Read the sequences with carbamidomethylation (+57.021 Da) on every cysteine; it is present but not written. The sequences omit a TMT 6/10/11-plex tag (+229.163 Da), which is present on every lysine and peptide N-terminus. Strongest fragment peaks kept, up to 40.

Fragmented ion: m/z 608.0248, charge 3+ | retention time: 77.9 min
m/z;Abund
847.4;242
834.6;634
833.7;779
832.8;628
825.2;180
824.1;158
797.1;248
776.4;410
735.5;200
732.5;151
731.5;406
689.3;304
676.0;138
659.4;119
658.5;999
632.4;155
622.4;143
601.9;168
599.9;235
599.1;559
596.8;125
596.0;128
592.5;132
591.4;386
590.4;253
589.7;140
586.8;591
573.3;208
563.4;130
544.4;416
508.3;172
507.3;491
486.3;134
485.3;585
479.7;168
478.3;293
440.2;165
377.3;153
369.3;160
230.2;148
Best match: IEKEELDMK (high, 99%)
Modified residues: only the fixed ones; Molecular formula: C72[13C]12H143N14[15N]3O24S; Mass error: -0.0 ppm; Backbone bonds with an ion: 5 of 8; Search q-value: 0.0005; Source protein: NudC domain-containing protein 1 (NUDCD1, Q96RS6); Location: 187-195; Taxon: Homo sapiens; Measured neutral mass: 1821.053 Da; Order taken from the database: I1-E2, K3-E4, M8-K9
Identified fragments: 658.5 b(7)(2+), 507.3 y(2), 544.4 b(5)(2+), 735.5 y(4), 508.3 y(2) iso1, 479.7 b(4)(2+), 622.4 y(3), 676.0 y(7)(2+)

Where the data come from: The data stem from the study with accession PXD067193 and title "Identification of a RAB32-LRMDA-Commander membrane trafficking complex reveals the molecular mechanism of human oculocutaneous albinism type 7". The sample originates from Homo sapiens. The sample: material: GFP-trap pulldown from cultured cells; treatment: GFP-trap pull-down; method: TMT 10plex, high-pH fractionated, SPS-MS3, Proteome Discoverer result file. Digested with trypsin. Tandem mass spectra were obtained by CID. Expect fragment mass errors of up to 0.5 m/z.